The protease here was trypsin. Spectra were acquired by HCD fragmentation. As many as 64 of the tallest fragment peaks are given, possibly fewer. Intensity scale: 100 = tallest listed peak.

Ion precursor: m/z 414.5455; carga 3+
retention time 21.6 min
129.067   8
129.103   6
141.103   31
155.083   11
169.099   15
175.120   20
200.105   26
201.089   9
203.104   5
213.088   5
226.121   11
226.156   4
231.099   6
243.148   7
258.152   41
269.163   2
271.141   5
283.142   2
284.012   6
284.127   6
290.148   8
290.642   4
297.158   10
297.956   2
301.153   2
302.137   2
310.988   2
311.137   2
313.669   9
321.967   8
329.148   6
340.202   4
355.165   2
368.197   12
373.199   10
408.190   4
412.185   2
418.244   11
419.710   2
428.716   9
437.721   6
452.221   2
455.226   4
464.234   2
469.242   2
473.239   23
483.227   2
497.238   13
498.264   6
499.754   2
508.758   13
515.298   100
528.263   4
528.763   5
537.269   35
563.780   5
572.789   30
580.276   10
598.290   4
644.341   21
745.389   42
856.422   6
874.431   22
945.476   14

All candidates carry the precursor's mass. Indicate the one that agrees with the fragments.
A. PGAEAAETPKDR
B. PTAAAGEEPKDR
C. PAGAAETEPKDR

Option C. b and y ions matched in the spectrum: 13 for A, 9 for B and 21 for C.

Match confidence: very strong
What each peak is: 175.120 = y1+; 290.148 = y2+; 418.244 = y3+; 515.298 = y4+; 258.152 = y4++; 644.341 = y5+; 745.389 = y6+; 373.199 = y6++; 874.431 = y7+; 437.721 = y7++; 945.476 = y8+; 473.239 = y8++; 508.758 = y9++; 537.269 = y10++; 572.789 = y11++; 169.099 = b2+; 226.121 = b3+; 297.158 = b4+; 368.197 = b5+; 497.238 = b6+; 598.290 = b7+; 313.669 = y5-H2O++; 856.422 = y7-H2O+; 428.716 = y7-H2O++; 464.234 = y8-H2O++; 499.754 = y9-H2O++; 528.263 = y10-H2O++; 563.780 = y11-H2O++; 580.276 = b7-H2O+; 141.103 = a2+; 269.163 = a4+; 340.202 = a5+; 469.242 = a6+; 129.067 = internal-AG; 200.105 = internal-AGA; 201.089 = internal-AE; 203.104 = internal-ET-CO; 213.088 = internal-ET-H2O; 226.156 = internal-PK; 231.099 = internal-ET; 271.141 = internal-AGAA; 284.127 = internal-AET-H2O; 302.137 = internal-AET; 329.148 = internal-GAAE; 528.763 = y10-H2O++ isotope